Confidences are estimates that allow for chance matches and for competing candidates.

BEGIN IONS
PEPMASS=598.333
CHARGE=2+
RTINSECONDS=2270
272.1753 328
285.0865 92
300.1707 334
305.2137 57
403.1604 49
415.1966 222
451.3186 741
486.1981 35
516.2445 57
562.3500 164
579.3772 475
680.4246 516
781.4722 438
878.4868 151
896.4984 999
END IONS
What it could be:
1) IWDTTQK[TMTpro] - 90%
Modifications: a TMTpro tag on K7
Elemental formula: C48[13C]7H87N11[15N]2O16
Bonds covered: 5 of 6
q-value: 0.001
Taxon: Homo sapiens
Neutral mass: 1194.651 Da
Order taken from the database: I1-W2
Assignments:
a2: 272.1753
b2: 300.1707
whole tag: 305.2137
int. WDT: 403.1604
b3: 415.1966
y1: 451.3186
b4: 516.2445
y2-NH3: 562.3500
y2: 579.3772
y3: 680.4246
y4: 781.4722
y5-H2O: 878.4868
y5: 896.4984

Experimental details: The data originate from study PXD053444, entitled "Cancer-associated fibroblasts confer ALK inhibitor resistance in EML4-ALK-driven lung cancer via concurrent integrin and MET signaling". Species sampled: Homo sapiens. Urea lysis, reduction/alkylation, Lys-C digestion, TMTpro 16-plex labelling, pooling, high-pH reversed-phase fractionation into 24 concatenated fractions; nanoLC C18 120-min gradient, Q Exactive HF-X, top-20 DDA. Sample details: run type: fraction series; extract: whole proteome (no phospho-enrichment); tmt channels: vehicle (DMSO) or ALK inhibitor (AL1), monoculture or coculture with fibroblasts, 4 replicates each; fraction: 13.